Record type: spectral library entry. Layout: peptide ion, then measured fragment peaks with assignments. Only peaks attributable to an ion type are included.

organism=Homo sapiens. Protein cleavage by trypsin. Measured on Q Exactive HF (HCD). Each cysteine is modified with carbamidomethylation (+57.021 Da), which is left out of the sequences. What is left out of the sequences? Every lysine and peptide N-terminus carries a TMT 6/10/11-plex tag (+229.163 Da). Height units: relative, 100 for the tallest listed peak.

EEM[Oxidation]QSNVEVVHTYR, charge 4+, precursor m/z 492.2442
```text
488.255 (100) b2+
230.170 (96) intact tag
110.072 (70) H immonium
359.212 (63) b1+
576.289 (59) y4+
675.357 (46) y5+
439.230 (43) y3+
175.119 (40) y1+
460.260 (31) a2+
774.425 (31) y6+
903.468 (26) y7+
338.182 (25) y2+
331.217 (22) a1+
202.082 (21) internal SN
229.118 (20) internal VE
201.123 (20) internal VE-CO
288.648 (19) y4++
571.292 (18) b3-CH4SO+
635.290 (18) b3+
136.076 (17) Y immonium
279.642 (16) y4-H2O++
239.114 (13) internal HT
470.244 (12) b2-H2O+
237.134 (12) internal VH
158.092 (11) y1-NH3+
```
Confidence: 99%

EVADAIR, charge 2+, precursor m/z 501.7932
```text
644.345 (100) b4+
175.119 (69) y1+
359.240 (57) y3+
715.382 (33) b5+
359.212 (27) b1+
230.170 (22) intact tag
458.281 (18) b2+
158.092 (17) y1-NH3+
529.318 (14) b3+
157.134 (13) internal AI-CO
331.217 (12) a1+
644.373 (11) y6+
271.176 (10) y2-NH3+
185.128 (6) internal AI
112.087 (6) R-NH3 immonium
430.286 (6) a2+
286.139 (5) internal VAD
258.108 (5) internal ADA
687.387 (4) a5+
342.213 (4) y3-NH3+
288.203 (4) y2+
357.176 (4) internal VADA
545.304 (4) y5+
457.240 (3) y4-NH3+
187.071 (3) internal AD
```
Confidence: 99%

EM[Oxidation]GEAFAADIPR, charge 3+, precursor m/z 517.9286
```text
120.081 (100) F immonium
230.170 (45) intact tag
385.256 (43) y3+
692.312 (34) b4+
763.349 (29) b5+
628.314 (27) b4-CH4SO+
175.119 (27) y1+
255.145 (27) y2-NH3+
642.357 (22) y6+
571.320 (21) y5+
272.172 (21) y2+
699.351 (17) b5-CH4SO+
359.212 (15) b1+
500.283 (14) y4+
258.108 (12) internal GEA
506.248 (10) b2+
563.270 (10) b3+
664.317 (8) a4+
735.354 (7) a5+
```
Confidence: 99%

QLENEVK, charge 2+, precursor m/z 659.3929
```text
230.170 (100) intact tag
358.228 (53) b1+
376.276 (39) y1+
843.440 (29) b5+
330.234 (28) a1+
600.355 (22) b3+
475.344 (22) y2+
714.398 (18) b4+
471.312 (17) b2+
718.429 (16) y4+
960.559 (13) y6+
815.445 (13) a5+
847.472 (12) y5+
942.508 (8) b6+
604.390 (6) y3+
443.318 (5) a2+
829.460 (5) y5-H2O+
```
Confidence: 99%

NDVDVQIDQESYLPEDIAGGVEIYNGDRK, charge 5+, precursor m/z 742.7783
```text
673.335 (100) b4+
342.129 (54) internal PED
900.462 (54) b6+
718.888 (46) y11++
772.403 (39) b5+
754.407 (36) y12++
136.076 (24) Y immonium
459.240 (21) b2+
230.170 (18) intact tag
612.332 (15) y8++
1013.546 (15) b7+
227.103 (14) internal PE
244.093 (12) internal DQ
547.811 (12) y7++
558.308 (12) b3+
376.276 (12) y1+
981.511 (11) y16++
199.108 (11) internal PE-CO
690.378 (10) y10++
1128.573 (10) b8+
532.377 (10) y2+
455.213 (8) internal LPED
266.692 (8) y2++
868.462 (8) y14++
201.123 (8) internal ID-CO
229.118 (8) internal ID
810.949 (8) y13++
964.504 (7) y6-NH3+
357.177 (7) internal QID
258.108 (5) internal QE
801.441 (5) y5-NH3+
872.468 (5) a6+
373.135 (5) internal DQE
661.867 (5) y9++
```
Confidence: 99%